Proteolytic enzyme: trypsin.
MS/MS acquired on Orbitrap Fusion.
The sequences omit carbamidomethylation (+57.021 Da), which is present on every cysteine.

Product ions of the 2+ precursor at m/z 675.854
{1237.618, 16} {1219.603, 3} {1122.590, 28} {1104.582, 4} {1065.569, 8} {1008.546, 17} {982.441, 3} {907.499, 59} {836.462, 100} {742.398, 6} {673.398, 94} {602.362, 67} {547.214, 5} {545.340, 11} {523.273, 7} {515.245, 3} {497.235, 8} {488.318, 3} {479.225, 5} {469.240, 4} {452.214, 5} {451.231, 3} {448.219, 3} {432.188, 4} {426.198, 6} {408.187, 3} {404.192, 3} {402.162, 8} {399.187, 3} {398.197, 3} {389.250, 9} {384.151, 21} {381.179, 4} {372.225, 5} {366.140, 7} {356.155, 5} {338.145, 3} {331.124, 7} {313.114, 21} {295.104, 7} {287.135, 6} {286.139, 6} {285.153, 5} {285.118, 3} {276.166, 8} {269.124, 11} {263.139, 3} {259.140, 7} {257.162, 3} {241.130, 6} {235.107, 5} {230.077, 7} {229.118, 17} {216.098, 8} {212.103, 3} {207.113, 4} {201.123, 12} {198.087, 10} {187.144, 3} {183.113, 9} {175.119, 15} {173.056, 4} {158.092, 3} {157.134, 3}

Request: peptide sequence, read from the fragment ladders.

Precursor: m/z 675.854; charge: 2+; neutral mass: 1349.693 Da.

y series | from C-terminus | start H2O + H+ (19.018):
y1 175.119: +156.101 = R
y2 276.166: +101.047 = T
y3 389.250: +113.084 = L/I
y4 488.318: +99.068 = V
y5 545.340: +57.022 = G
y6 602.362: +57.022 = G
y7 673.398: +71.036 = A
y8 836.462: +163.064 = Y
y9 907.499: +71.037 = A
y10 1008.546: +101.047 = T
y11 1065.569: +57.023 = G
y12 1122.590: +57.021 = G
y13 1237.618: +115.028 = D
From the end of the y ladder to the whole peptide (MH+): 113.08 = L/I

b series, read from the N-terminus, beginning at a proton (1.007):
b2 229.118: +228.111 = possibly D + L/I, or E + V, or M + P (order not shown)
b3 286.139: +57.021 = G
b? 515.245: +229.106 = possibly Q + T (order not shown)

The peptide that matches is LDGGTAYAGGVITR, with a calculated mass of 1349.694 Da. Telling L from I takes more than these masses.

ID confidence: 99%
Assignments: 158.092 y1-NH3; 173.056 internal DG; 175.119 y1; 198.087 internal GGT-H2O; 201.123 a2; 207.113 internal AY-CO; 216.098 internal GGT; 229.118 b2; 230.077 internal DGG; 235.107 internal AY; 259.140 y2-NH3; 276.166 y2; 285.153 internal AGGV; 286.139 b3; 287.135 internal GGTA; 331.124 internal DGGT; 372.225 y3-NH3; 389.250 y3; 426.198 b5-H2O; 488.318 y4; 497.235 b6-H2O; 515.245 b6; 545.340 y5; 602.362 y6; 673.398 y7; 836.462 y8; 907.499 y9; 1008.546 y10; 1065.569 y11; 1104.582 y12-H2O; 1122.590 y12; 1219.603 y13-H2O; 1237.618 y13